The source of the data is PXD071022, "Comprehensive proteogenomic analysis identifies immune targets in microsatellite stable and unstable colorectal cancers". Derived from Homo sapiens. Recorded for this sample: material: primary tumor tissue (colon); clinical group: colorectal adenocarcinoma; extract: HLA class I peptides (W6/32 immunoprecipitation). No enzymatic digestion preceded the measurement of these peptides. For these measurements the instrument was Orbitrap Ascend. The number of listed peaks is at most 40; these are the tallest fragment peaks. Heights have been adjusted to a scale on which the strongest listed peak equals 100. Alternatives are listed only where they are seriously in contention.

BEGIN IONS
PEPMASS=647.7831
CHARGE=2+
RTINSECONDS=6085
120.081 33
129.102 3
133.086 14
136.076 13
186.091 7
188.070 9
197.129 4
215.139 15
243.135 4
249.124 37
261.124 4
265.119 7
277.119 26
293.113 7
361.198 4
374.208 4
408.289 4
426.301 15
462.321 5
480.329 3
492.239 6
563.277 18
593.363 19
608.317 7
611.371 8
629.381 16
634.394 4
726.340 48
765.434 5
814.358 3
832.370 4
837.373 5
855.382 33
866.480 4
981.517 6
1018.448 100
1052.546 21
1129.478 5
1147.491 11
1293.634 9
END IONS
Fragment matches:
361.198 y2 +RW
492.239 y3 +M
563.277 y4 +A
726.340 y5 +Y
855.382 y6 +E
1018.448 y7 +Y
1147.491 y8 +E
277.119 b2 +FE
837.373 y6-H2O
1129.478 y8-H2O
249.124 a2
265.119 int(EY-CO)
293.113 int(EY)
120.081 imm(F)
136.076 imm(Y)
Candidate peptides:
- FEYEYAMRW [99%]
Elemental formula: C62H79N13O16S
Matched intensity: 64%
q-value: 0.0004
Protein match: Non-POU domain-containing octamer-binding protein (NONO, Q15233)
Position in protein: 263-271
Species: Homo sapiens
Neutral mass: 1293.552 Da
Residues the ladder does not order: R8-W9